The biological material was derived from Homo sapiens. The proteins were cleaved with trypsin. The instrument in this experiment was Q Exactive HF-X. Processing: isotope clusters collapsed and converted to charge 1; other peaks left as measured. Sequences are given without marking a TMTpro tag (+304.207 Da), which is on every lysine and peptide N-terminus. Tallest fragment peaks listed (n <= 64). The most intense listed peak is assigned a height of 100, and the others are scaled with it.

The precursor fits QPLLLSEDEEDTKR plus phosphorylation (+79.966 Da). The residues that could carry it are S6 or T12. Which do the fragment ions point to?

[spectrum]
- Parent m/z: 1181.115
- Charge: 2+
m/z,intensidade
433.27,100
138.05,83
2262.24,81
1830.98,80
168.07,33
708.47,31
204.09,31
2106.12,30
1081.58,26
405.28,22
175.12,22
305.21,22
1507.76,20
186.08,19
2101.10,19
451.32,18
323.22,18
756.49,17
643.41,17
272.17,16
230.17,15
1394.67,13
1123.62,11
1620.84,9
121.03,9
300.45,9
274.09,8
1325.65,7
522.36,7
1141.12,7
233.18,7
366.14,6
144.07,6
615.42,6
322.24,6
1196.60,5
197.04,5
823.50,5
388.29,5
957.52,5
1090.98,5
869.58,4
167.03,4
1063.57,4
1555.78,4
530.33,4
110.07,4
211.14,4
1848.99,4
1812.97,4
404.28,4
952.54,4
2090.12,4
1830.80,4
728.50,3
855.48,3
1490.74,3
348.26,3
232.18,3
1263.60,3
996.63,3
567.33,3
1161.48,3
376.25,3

The modification is on S6: QPLLLS[+79.9663]EDEEDTKR. Take y3 at 708.47, y6 at 1081.58 and y8 at 1325.65: this evidence fits S6 and not T12.

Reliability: 0.99
Ions assigned: y1 at 175.12, int(PL) at 211.14, cleaved tag at 305.21, a1 at 405.28, b1 at 433.27, b2 at 530.33, a3 at 615.42, b3 at 643.41, y3 at 708.47, a4 at 728.50, b4 at 756.49, y4 at 823.50, b5 at 869.58, y5 at 952.54, y6-18 at 1063.57, y6 at 1081.58, y7 at 1196.60, y8 at 1325.65, y9-98 at 1394.67, y10-98 at 1507.76, b11-98 at 1555.78, y11-98 at 1620.84, y13-98 at 1830.98